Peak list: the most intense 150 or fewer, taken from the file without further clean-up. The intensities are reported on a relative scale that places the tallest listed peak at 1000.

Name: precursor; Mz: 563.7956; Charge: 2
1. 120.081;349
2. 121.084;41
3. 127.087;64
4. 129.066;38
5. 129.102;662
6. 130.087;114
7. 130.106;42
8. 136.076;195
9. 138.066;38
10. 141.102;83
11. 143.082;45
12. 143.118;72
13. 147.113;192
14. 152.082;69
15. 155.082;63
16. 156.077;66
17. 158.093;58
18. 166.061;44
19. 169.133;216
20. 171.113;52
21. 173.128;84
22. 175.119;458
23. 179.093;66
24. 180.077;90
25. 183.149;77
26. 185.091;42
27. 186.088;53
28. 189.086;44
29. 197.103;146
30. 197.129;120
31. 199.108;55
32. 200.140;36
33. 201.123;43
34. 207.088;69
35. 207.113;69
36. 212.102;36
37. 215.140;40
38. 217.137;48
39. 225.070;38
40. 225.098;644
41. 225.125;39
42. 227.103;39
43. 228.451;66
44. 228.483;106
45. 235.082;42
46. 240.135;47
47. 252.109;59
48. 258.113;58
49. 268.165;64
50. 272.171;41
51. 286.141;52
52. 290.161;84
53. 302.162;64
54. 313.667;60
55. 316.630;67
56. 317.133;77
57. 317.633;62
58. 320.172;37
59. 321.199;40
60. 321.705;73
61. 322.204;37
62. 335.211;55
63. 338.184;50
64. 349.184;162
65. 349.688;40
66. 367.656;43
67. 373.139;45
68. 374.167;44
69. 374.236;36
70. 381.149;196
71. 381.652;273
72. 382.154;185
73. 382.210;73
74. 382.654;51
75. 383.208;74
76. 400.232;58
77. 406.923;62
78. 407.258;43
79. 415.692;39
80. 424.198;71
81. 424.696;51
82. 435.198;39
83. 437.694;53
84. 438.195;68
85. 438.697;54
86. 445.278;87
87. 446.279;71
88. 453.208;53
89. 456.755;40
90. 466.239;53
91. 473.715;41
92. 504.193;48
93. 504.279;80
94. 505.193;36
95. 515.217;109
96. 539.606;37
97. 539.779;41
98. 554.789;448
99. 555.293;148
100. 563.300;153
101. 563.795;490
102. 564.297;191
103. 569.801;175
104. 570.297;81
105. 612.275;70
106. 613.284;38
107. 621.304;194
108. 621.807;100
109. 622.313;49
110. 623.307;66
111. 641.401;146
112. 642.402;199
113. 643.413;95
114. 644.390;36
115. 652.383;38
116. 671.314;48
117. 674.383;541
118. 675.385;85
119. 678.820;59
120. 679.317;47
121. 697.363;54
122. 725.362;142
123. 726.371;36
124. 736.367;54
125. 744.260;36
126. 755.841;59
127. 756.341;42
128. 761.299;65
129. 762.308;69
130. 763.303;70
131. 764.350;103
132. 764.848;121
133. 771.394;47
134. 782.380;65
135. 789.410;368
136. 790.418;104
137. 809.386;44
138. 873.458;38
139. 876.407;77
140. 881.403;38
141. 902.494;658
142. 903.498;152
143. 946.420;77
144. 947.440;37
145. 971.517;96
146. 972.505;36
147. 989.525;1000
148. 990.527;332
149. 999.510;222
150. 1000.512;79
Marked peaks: y1-NH3 = 158.093; y1 = 175.119; a2 = 197.103; b2-H2O = 207.088; b2 = 225.098; IDG internal = 286.141; b3-H2O = 320.172; b3 = 338.184; y3-NH3 = 374.167; b4-H2O = 435.198; b4 = 453.208; y4 = 504.279; precursor-H2O^2 = 554.789; precursor-H2O^2 M+1 = 555.293; precursor^2 = 563.795; precursor^2 M+1 = 564.297; y6 = 674.383; y6 M+1 = 675.385; y7-H2O = 771.394; y7 = 789.410; y7 M+1 = 790.418; y8 = 902.494; y8 M+1 = 903.498; y9-H2O = 971.517; y9-NH3 = 972.505; y9 = 989.525; y9 M+1 = 990.527
Proposed sequence: HSIDGILSER
Confidence in the match: secure, 99%
Chemical formula: C47H79N15O17
Precursor error: -1.1 ppm
Backbone bonds with an ion: 6 of 9
Protein's organism: Homo sapiens
Looks chimeric with: NHDHQEIAVPVANLK, 3+, precursor 562.30. Ions: y1 = 147.113; b2 = 252.109; y4 = 445.278; b4 = 504.193; y6 = 641.401; b6 = 761.299

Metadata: Sampled organism(s): Homo sapiens. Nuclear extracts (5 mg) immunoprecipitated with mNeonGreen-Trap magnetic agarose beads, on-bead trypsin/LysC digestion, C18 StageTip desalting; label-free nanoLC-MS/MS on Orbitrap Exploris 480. The sample: strain: HEK-293T; material: nuclear extract; extract: mNeonGreen-Trap immunoprecipitation. Digestion protease: trypsin. Mass spectrometer Orbitrap Exploris 480, fragmentation HCD.